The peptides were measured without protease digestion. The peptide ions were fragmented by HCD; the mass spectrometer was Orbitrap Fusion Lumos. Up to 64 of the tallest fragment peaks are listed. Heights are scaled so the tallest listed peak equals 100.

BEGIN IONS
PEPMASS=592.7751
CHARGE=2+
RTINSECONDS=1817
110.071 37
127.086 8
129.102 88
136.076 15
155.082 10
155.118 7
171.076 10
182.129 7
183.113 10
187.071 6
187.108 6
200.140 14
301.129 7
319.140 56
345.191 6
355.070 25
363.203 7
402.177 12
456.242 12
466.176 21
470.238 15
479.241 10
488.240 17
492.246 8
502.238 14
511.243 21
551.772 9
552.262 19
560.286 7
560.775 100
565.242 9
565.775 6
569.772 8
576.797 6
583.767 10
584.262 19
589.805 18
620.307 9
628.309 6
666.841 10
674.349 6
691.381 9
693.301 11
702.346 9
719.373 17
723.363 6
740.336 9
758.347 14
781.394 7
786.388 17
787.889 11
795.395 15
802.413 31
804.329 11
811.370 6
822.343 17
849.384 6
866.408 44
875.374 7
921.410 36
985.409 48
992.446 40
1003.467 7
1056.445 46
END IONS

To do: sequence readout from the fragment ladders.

Precursor record: m/z 592.7751 | charge 2+ | neutral mass 1183.536 Da.

Take water plus a proton (19.018) as the start and read the y series from the C-terminus:
y2 319.140: +300.122 = possibly H + Y, or N + W (order not shown)
y3 466.176: +147.036 = M(+15.99)
y4 565.242: +99.066 = V
y5 693.301: +128.059 = Q
y6 822.343: +129.042 = E
y7 985.409: +163.066 = Y
y8 1056.445: +71.036 = A
The whole peptide (MH+) lies 128.10 above the last y ion, matching K

Reading the b ions from the N-terminus, with a proton (1.007) as the start:
b2 200.140: +199.133 = possibly A + K (order not shown)
b3 363.203: +163.063 = Y
b4 492.246: +129.043 = E
b5 620.307: +128.061 = Q
b6 719.373: +99.066 = V
b7 866.408: +147.035 = M(+15.99)
b8 1003.467: +137.059 = H
From: last b ion; to: whole peptide (MH+ - H2O); difference: 163.07 = Y

It matches KAYEQVM[Oxidation]HY, which is 1183.533 Da by calculation.

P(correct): 0.99
Peak identities: 319.140 [y2], 466.176 [y3], 565.242 [y4], 693.301 [y5], 822.343 [y6], 985.409 [y7], 1056.445 [y8], 200.140 [b2], 363.203 [b3], 492.246 [b4], 620.307 [b5], 719.373 [b6], 866.408 [b7], 1003.467 [b8], 502.238 [b8++], 301.129 [y2-H2O], 402.177 [y3-CH4SO], 758.347 [y6-CH4SO], 804.329 [y6-H2O], 921.410 [y7-CH4SO], 992.446 [y8-CH4SO], 182.129 [b2-H2O], 183.113 [b2-NH3], 345.191 [b3-H2O], 702.346 [b6-NH3], 802.413 [b7-CH4SO], 849.384 [b7-NH3], 691.381 [a6], 560.775 [precursor-CH4SO++], 583.767 [precursor-H2O++], 584.262 [precursor-NH3++], 110.071 [immonium H], 136.076 [immonium Y]